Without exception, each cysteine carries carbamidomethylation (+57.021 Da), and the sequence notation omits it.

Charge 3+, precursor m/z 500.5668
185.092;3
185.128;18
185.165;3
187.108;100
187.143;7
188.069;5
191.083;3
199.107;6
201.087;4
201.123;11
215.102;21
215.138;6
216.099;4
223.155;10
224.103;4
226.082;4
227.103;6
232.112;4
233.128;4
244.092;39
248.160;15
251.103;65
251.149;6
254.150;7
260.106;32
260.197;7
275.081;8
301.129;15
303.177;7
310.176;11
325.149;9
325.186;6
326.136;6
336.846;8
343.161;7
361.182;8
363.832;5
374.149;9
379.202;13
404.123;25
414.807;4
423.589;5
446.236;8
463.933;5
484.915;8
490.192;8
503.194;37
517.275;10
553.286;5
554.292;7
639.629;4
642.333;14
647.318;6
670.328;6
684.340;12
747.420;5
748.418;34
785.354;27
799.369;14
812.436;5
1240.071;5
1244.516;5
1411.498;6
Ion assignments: y2 at 310.176 | y5 at 684.340 | y6 at 799.369 | b2 at 260.106 | b3 at 374.149 | b4 at 503.194 | a2 at 232.112
Putative peptide: VCNEVVDTCLYK (near certain, 99%)
Chemical formula: C63H102N16O22S2
Calculated mass: 1498.6796 Da
Precursor mass error: -0.7 ppm
Bonds covered: 6 of 11
From protein: Protein phosphatase 1A (PPM1A, P35813)
Location: 267-278
Protein's organism: Homo sapiens
Measured neutral mass: 1498.679 Da

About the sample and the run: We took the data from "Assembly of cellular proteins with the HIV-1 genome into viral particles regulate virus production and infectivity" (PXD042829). This sample is of Homo sapiens origin. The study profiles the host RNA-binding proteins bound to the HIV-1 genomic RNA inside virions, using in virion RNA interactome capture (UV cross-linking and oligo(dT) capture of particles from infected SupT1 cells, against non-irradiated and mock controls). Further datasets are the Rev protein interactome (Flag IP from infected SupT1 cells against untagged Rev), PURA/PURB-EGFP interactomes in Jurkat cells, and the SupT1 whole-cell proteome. Protein digestion was performed with trypsin. Acquisition was done on Q Exactive. Where isotope peaks gave a fragment's charge, it was converted to its singly charged m/z.